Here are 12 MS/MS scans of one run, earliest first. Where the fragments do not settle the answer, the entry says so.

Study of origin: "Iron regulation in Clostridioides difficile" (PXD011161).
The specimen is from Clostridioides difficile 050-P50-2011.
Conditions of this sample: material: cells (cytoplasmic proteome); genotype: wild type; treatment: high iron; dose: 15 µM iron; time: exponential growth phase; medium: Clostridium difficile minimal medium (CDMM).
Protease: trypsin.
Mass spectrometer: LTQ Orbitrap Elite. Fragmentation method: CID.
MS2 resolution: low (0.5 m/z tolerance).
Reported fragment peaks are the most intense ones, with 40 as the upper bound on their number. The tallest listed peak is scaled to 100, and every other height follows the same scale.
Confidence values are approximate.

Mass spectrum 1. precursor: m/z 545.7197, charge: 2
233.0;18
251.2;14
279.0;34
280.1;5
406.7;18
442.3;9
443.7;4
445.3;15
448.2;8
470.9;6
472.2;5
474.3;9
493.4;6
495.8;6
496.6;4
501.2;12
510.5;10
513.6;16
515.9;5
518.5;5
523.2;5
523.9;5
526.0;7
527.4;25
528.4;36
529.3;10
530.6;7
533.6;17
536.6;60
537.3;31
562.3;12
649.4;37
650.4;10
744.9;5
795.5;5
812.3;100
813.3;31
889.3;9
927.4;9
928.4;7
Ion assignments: 448.2 -> y4, 562.3 -> y5, 649.4 -> y6, 812.3 -> y7, 406.7 -> y7++, 279.0 -> b2, 442.3 -> b3, 795.5 -> y7-NH3, 251.2 -> a2, 501.2 -> a4, 927.4 -> y8 or b8-NH3, 536.6 -> parent-H2O++, 650.4 -> y6 13C, 813.3 -> y7 13C
Best candidate: YDYSNN[+0.9840]GEK
Reliability: probable
Mods: deamidation on N6; Monoisotopic mass: 1089.4251 Da

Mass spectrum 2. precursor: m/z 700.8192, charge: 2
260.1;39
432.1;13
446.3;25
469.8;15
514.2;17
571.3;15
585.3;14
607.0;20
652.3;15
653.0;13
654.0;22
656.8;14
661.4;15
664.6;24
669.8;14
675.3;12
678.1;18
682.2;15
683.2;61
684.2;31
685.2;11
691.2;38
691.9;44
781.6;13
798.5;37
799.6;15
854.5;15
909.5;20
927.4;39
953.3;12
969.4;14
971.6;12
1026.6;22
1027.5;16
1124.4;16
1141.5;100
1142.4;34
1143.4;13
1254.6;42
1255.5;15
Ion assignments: 432.1 -> y4, 661.4 -> y6, 798.5 -> y7, 927.4 -> y8, 607.0 -> y11++, 854.5 -> b8, 969.4 -> b9, 1254.6 -> b12, 909.5 -> y8-H2O, 585.3 -> b6-H2O, 446.3 -> a5, 260.1 -> b3 or y2, 571.3 -> y10++ or b11++, 1026.6 -> y9 or b10, 1124.4 -> b11-NH3 or y10-NH3, 1141.5 -> y10 or b11, 691.9 -> parent-H2O++, 799.6 -> y7 13C, 1255.5 -> b12 13C
Best candidate: STADVEHNDGDIK
Reliability: secure
Mods: none; Monoisotopic mass: 1399.6216 Da; Cleavage: one end was not made by the enzyme

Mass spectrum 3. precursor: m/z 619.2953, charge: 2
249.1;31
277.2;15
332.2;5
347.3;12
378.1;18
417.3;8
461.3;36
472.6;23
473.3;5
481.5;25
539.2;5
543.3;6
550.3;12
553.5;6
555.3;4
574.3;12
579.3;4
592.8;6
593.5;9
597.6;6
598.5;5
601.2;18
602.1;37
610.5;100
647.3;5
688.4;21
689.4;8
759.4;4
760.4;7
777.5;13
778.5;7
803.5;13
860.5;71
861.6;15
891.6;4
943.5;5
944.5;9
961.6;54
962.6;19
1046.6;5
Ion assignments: 347.3 -> y3, 461.3 -> y4, 574.3 -> y5, 688.4 -> y6, 803.5 -> y7, 860.5 -> y8, 961.6 -> y9, 481.5 -> y9++, 277.2 -> b2, 378.1 -> b3, 550.3 -> b5, 777.5 -> b7, 891.6 -> b8, 943.5 -> y9-H2O, 944.5 -> y9-NH3, 417.3 -> b4-H2O, 647.3 -> b6-NH3, 759.4 -> b7-H2O, 760.4 -> b7-NH3, 1046.6 -> b10-NH3, 249.1 -> a2, 610.5 -> parent-H2O++, 689.4 -> y6 13C, 778.5 -> b7 13C, 861.6 -> y8 13C, 962.6 -> y9 13C
Best candidate: M[+31.9898]LTGDNINTAR
Reliability: favoured

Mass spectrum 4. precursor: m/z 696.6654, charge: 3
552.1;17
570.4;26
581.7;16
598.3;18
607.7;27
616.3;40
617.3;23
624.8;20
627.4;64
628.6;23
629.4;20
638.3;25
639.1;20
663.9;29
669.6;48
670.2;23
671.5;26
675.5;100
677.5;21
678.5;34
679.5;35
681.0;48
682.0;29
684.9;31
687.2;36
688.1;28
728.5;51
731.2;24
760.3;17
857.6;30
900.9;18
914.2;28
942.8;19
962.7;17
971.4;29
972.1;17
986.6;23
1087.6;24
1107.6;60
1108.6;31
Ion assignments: 570.4 -> y6, 627.4 -> y7, 728.5 -> y8, 857.6 -> y9, 986.6 -> y10, 1087.6 -> y11, 914.2 -> y18++, 942.8 -> y19++, 552.1 -> b11++, 616.3 -> b12++, 681.0 -> b13++, 731.2 -> b14++, 971.4 -> b20++ or y20++, 628.6 -> y7 13C
Best candidate: M[+15.9949]GGGGNQHVFTEETGPAIAAK
Reliability: secure
Mods: oxidation on M1; Monoisotopic mass: 2086.9742 Da; Cleavage: one end was not made by the enzyme

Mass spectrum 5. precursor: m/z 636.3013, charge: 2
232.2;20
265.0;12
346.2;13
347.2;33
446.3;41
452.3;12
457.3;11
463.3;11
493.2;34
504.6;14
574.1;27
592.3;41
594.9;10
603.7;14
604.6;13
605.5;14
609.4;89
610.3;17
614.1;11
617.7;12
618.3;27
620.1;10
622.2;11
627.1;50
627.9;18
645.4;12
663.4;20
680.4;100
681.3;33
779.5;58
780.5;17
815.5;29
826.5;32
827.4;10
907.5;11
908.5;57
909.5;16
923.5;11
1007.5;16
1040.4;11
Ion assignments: 232.2 -> y2, 347.2 -> y3, 446.3 -> y4, 609.4 -> y5, 680.4 -> y6, 779.5 -> y7, 908.5 -> y8, 1007.5 -> y9, 504.6 -> y9++, 265.0 -> b2, 493.2 -> b4, 592.3 -> b5, 663.4 -> b6, 826.5 -> b7, 1040.4 -> b9, 346.2 -> b3-H2O, 645.4 -> b6-H2O, 907.5 -> b8-H2O, 627.1 -> parent-H2O++, 610.3 -> y5 13C, 681.3 -> y6 13C, 780.5 -> y7 13C, 827.4 -> b7 13C, 909.5 -> y8 13C
Best candidate: M[+31.9898]TVEVAYVDGR
Reliability: probable
Mods: dioxidation on M1; Monoisotopic mass: 1270.5864 Da

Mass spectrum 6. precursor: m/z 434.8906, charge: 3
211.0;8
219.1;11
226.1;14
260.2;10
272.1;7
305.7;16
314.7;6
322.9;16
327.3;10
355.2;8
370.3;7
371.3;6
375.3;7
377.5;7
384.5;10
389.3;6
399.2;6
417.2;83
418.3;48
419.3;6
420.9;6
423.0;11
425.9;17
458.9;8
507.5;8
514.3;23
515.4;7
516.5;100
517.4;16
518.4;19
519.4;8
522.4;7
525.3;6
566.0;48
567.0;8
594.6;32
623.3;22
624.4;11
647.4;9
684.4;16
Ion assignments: 260.2 -> y2, 389.3 -> y3, 518.4 -> y4, 647.4 -> y5, 458.9 -> y7++, 516.5 -> y8++, 566.0 -> y9++, 594.6 -> y10++, 522.4 -> b9++, 507.5 -> y8-H2O++, 525.3 -> b5-H2O, 384.5 -> b7-H2O++, 519.4 -> y4 13C
Best candidate: N[+0.9840]GVDRIEEEIK
Reliability: probable
Mods: deamidation on N1; Monoisotopic mass: 1301.6463 Da

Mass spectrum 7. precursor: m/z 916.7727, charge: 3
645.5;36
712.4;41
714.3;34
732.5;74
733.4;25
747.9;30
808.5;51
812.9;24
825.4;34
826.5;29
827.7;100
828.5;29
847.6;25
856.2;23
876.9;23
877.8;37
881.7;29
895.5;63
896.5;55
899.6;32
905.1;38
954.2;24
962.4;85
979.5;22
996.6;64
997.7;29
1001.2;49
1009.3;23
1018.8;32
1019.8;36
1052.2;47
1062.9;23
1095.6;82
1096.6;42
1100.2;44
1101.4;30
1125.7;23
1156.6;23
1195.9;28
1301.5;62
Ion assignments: 645.5 -> y6, 732.5 -> y7, 895.5 -> y8, 996.6 -> y9, 1125.7 -> y10, 827.7 -> y15++, 962.4 -> y18++, 712.4 -> b5, 825.4 -> b6, 1095.6 -> b9, 747.9 -> b13++, 1009.3 -> b17++, 1195.9 -> b21++, 1301.5 -> b23++, 979.5 -> b8-NH3, 876.9 -> b15++ or y16++, 733.4 -> y7 13C, 997.7 -> y9 13C, 1096.6 -> b9 13C
Best candidate: YQQEYLGNVN[+0.9840]GQVEETYSGQTIVK
Reliability: favoured
Not ruled out: YQQEYLGN[+0.9840]VNGQVEETYSGQTIVK (outside chance); YQQEYLGNVNGQ[+0.9840]VEETYSGQTIVK (outside chance)

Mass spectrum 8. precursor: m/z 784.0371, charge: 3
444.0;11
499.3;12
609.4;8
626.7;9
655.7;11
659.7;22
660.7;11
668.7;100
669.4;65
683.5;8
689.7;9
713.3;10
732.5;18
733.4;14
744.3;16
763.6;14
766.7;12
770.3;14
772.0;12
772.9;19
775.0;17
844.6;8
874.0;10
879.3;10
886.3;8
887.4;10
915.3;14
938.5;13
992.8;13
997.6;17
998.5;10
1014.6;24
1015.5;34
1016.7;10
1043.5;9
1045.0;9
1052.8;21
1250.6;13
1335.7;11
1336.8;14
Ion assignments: 609.4 -> y5, 1335.7 -> y13, 668.7 -> y13++, 732.5 -> y14++, 1052.8 -> y20++, 887.4 -> b8, 1015.5 -> b9, 915.3 -> b18++, 1045.0 -> b20++, 772.9 -> y15-H2O++, 1043.5 -> y20-H2O++, 770.3 -> b7-H2O, 997.6 -> b9-H2O
Best candidate: M[+15.9949]VPNTN[+0.9840]NVQPGGNNSSLSFLDK
Reliability: outside chance
Not ruled out: M[+15.9949]VPNTNN[+0.9840]VQPGGNNSSLSFLDK (outside chance); M[+15.9949]VPN[+0.9840]TNNVQPGGNNSSLSFLDK (outside chance)

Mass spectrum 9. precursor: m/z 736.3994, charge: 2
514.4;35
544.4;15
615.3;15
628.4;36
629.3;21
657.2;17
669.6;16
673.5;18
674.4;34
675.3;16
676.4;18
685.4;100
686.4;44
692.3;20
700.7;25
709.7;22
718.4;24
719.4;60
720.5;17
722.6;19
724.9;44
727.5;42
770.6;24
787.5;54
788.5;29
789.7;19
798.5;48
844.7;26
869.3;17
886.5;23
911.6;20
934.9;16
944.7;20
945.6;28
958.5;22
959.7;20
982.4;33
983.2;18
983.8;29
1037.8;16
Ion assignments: 514.4 -> y5, 628.4 -> y6, 685.4 -> y7, 798.5 -> y8, 911.6 -> y9, 982.4 -> y10, 674.4 -> b6, 787.5 -> b7, 958.5 -> b9, 727.5 -> parent-H2O++, 675.3 -> b6 13C, 686.4 -> y7 13C, 788.5 -> b7 13C
Best candidate: M[+31.9898]INVALLGNPNVGK
Reliability: outside chance

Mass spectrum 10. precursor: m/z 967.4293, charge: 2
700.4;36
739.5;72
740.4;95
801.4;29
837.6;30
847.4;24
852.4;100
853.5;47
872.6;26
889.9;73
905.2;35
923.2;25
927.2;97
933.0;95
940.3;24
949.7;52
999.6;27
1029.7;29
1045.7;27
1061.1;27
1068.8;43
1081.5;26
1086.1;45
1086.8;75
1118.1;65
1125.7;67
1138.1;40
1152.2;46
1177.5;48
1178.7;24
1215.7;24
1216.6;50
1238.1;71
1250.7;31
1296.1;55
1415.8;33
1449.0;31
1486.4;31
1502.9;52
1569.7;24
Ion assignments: 739.5 -> y6, 852.4 -> y7, 999.6 -> y8, 1086.8 -> y9, 1215.7 -> y10, 1415.8 -> y12, 1502.9 -> y13, 847.4 -> b8, 1081.5 -> b10, 700.4 -> b7-H2O, 853.5 -> y7 13C
Best candidate: NNSDSSIESFIEYGENK as its M+1 isotope
Reliability: secure
Mods: none; Monoisotopic mass: 1931.8385 Da

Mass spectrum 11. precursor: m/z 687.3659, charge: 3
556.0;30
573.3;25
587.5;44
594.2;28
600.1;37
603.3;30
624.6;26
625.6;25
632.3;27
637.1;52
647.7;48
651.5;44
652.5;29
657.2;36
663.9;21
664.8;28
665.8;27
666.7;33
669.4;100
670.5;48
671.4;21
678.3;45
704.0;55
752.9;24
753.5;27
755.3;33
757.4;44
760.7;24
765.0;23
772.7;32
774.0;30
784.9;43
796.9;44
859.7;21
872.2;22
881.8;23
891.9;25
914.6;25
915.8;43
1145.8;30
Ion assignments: none
Best candidate: no confident match

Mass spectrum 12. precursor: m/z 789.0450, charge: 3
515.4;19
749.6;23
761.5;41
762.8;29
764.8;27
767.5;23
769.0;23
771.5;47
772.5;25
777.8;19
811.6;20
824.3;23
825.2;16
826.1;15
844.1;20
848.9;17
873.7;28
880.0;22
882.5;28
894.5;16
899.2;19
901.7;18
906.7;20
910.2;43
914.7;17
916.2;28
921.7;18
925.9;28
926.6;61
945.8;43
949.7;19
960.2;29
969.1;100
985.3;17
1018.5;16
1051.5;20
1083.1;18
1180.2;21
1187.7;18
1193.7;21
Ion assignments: 515.4 -> y5, 777.8 -> y14++, 969.1 -> y18++, 1018.5 -> y19++, 811.6 -> b8, 910.2 -> b9, 925.9 -> b17++
Best candidate: SELVPGDIVYIETGDM[+31.9898]VPADGR
Reliability: outside chance